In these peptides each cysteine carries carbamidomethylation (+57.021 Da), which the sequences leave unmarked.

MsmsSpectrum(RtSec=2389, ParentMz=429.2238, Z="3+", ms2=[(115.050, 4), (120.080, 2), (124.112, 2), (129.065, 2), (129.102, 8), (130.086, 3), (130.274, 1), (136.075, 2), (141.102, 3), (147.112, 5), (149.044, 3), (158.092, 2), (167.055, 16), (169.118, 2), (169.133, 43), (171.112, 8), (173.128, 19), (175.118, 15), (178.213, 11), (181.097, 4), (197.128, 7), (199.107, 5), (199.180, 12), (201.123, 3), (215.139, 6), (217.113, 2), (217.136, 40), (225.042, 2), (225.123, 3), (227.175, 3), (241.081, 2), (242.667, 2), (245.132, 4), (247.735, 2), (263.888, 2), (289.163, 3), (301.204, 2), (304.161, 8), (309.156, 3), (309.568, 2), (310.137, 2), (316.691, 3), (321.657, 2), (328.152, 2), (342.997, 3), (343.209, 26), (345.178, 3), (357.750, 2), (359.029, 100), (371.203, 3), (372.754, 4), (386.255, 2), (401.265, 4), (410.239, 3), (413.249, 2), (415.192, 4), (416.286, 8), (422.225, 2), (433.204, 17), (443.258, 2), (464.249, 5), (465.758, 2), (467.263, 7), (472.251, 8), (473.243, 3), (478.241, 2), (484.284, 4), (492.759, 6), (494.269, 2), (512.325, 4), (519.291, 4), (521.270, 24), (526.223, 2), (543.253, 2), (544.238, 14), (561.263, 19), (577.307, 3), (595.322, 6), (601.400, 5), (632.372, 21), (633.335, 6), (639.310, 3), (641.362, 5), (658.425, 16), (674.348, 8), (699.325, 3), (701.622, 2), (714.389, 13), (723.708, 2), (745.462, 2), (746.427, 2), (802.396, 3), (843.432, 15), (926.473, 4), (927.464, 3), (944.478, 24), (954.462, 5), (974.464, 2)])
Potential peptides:
- IMPTEK[+114.0429]EPAR (almost certain)
Theoretical neutral mass: 1284.6496 Da | Mass error: -0.0 ppm | Share of listed intensity explained: 25% | Cleavages seen: 7 of 9 | From protein: Sodium-coupled neutral amino acid transporter 3 (SLC38A3, Q99624) | Residues: 455-464 | Measured neutral mass: 1284.650 Da | Residues the ladder does not order: I1-M2, P8-A9
Matched peaks: 217.14 -> a2 | 343.21 -> y3 | 944.48 -> y7 | 521.27 -> y8++ | 175.12 -> y1 | 843.43 -> y6 | 714.39 -> y5 | 472.25 -> y4 | 245.13 -> b2 | 926.47 -> y7-H2O | 158.09 -> y1-NH3 | 328.15 -> int. PTE | 310.14 -> int. PTE-H2O

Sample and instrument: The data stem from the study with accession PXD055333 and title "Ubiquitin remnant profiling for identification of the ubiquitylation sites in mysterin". organism=Homo sapiens. The sample: strain: HEK293T; material: cells; extract: K-ε-GG ubiquitin remnant peptide enrichment. Proteins were digested with trypsin. The fragmentation method was HCD, and the measurements were made on Orbitrap Fusion Lumos.